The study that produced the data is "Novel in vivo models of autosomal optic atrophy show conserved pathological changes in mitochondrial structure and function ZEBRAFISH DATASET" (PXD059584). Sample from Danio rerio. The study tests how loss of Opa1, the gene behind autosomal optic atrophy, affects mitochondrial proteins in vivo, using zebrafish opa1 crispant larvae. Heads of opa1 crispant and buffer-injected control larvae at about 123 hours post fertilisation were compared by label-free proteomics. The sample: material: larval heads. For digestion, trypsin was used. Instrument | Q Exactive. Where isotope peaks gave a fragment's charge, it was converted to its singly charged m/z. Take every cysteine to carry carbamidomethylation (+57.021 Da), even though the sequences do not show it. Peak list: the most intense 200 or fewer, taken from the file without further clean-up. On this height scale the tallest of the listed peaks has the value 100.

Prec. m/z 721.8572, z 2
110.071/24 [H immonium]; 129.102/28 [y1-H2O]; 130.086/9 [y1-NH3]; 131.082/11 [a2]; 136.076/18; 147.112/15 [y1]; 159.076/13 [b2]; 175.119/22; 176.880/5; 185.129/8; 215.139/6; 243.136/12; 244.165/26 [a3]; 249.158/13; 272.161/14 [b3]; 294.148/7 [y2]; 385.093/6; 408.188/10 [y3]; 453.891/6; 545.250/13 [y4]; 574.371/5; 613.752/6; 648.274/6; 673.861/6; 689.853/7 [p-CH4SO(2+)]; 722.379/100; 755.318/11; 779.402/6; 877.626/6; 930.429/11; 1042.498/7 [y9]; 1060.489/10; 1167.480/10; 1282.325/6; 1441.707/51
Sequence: SALEAQNALHNM(+15.99)K (confidence 99%)
Modified residues: oxidation on M12; Mass error: +1.0 ppm; Intensity explained: 36%; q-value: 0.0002; Protein match: CUGBP Elav-like family member 1 (celf1, Q9IBD0); Organism: Danio rerio; Observed mass: 1441.700 Da; Residues the ladder does not order: S1-A2, A5-L9